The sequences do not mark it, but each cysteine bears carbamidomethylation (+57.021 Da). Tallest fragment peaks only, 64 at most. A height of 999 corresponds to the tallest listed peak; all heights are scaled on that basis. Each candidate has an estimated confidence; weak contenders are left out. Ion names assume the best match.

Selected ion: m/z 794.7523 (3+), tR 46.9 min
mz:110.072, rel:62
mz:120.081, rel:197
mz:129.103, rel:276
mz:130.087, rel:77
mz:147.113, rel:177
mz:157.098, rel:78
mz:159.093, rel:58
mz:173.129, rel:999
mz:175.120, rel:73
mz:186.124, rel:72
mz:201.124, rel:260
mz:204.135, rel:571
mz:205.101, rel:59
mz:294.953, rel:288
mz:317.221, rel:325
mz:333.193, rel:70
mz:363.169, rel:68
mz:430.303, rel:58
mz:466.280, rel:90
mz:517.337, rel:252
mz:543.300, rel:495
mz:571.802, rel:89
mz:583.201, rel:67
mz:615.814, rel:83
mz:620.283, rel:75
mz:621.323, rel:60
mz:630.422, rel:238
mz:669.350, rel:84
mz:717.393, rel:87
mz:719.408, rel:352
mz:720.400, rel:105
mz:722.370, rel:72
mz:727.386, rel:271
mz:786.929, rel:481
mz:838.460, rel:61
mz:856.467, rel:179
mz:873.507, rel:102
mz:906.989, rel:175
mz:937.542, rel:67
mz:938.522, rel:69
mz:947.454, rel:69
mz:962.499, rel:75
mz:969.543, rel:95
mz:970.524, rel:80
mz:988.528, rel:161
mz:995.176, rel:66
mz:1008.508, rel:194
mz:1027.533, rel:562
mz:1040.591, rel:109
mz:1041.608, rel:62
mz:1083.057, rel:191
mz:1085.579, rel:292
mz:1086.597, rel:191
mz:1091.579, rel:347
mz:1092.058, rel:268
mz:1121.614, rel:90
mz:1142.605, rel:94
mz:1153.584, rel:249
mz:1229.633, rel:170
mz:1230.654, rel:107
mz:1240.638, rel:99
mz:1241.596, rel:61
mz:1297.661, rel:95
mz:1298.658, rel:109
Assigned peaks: y1 147.113 | y2 204.135 | y3 317.221 | y4 430.303 | y5 517.337 | y6 630.422 | y8 873.507 | y9 988.528 | y10 1085.579 | y10 2+ 543.300 | y11 1142.605 | y11 2+ 571.802 | y12 1229.633 | y18 2+ 970.524 | y19 2+ 1027.533 | y20 2+ 1091.579 | b2 201.124 | b6 727.386 | b10 1153.584 | b11 1240.638 | b12 1297.661 | y1-H2O 129.103 | y1-NH3 130.087 | y2-H2O 186.124 | y8-NH3 856.467 | y20-NH3 2+ 1083.057 | a2 173.129 | b12 isotope 1298.658
What it could be:
#1 SLQNQRPLSESGPDNELSILGK [very high, 99%]
PTMs: none
Elemental formula: C100H168N30O37
Calculated mass: 2381.2187 Da
Error: +6.9 ppm
Matched intensity: 62%
Source protein: E3 ubiquitin-protein ligase RNF135 (RNF135, Q8IUD6)
Residues: 151-172
Organism: Homo sapiens

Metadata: Material from Homo sapiens was analysed. Digestion of the proteins employed trypsin. Fragmentation: HCD.